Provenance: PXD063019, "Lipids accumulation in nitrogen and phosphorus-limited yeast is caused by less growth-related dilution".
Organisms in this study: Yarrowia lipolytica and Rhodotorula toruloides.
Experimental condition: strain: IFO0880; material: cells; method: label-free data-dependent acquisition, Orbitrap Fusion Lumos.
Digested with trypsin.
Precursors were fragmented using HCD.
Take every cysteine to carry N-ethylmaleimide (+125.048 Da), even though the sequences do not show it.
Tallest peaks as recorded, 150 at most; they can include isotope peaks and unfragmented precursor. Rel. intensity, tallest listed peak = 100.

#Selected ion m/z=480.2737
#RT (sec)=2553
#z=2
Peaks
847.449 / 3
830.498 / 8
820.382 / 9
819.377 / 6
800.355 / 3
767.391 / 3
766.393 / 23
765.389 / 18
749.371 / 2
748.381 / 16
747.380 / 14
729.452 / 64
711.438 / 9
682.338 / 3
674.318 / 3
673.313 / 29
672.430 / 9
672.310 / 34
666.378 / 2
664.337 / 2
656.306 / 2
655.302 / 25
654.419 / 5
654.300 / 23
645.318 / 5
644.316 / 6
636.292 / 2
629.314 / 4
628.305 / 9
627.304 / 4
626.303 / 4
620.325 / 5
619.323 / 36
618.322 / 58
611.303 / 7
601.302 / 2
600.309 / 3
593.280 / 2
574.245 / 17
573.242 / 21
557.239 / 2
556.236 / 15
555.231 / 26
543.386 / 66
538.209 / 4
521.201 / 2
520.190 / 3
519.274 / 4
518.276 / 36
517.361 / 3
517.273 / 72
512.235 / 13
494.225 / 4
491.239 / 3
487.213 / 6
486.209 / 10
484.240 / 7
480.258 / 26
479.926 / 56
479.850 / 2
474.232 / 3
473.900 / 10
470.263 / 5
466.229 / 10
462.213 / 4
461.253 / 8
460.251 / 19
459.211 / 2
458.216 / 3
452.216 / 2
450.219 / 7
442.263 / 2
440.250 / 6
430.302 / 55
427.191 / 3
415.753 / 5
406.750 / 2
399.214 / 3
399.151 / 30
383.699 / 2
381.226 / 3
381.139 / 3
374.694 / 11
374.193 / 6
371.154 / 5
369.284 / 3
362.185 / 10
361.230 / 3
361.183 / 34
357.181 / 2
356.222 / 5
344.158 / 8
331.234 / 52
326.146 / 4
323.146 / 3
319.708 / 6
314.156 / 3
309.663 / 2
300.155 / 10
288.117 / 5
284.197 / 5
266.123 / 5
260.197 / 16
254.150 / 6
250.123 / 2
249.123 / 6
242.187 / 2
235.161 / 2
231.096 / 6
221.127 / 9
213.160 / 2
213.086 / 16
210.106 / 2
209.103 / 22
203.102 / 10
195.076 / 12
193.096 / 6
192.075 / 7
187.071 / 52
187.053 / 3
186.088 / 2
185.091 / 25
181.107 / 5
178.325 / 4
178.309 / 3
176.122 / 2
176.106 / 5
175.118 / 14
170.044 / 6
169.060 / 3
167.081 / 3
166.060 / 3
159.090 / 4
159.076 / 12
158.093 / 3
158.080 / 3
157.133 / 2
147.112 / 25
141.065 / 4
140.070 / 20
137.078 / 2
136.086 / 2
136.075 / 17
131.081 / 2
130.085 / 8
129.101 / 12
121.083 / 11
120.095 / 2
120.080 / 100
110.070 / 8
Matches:
  ETGEIVALK (prob. 0.99)
Calculated monoisotopic mass: 958.5335 Da
Error: -0.7 ppm
Matched intensity: 26%
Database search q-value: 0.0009
Observed mass: 958.533 Da
Peak identities: 147.112: y1, 260.197: y2, 331.234: y3, 430.302: y4, 543.386: y5, 672.430: y6, 729.452: y7, 830.498: y8, 415.753: y8++, 231.096: b2, 288.117: b3, 129.101: y1-H2O, 130.085: y1-NH3, 242.187: y2-H2O, 654.419: y6-H2O, 711.438: y7-H2O, 356.222: y7-H2O++, 406.750: y8-H2O++, 213.086: b2-H2O, 399.151: b4-H2O, 512.235: b5-H2O, 611.303: b6-H2O, 682.338: b7-H2O, 203.102: a2, 284.197: internal IVA, 300.155: internal GEI
Further peaks fit a co-eluting peptide: AHGGYSVFTGVGER, charge 3, m/z 479.57; its peaks: 175.118: y1, 209.103: b2, 266.123: b3, 323.146: b4, 361.183: y3, 460.251: y4, 486.209: b5, 517.273: y5, 573.242: b6, 618.322: y6, 672.310: b7, 765.389: y7, 819.377: b8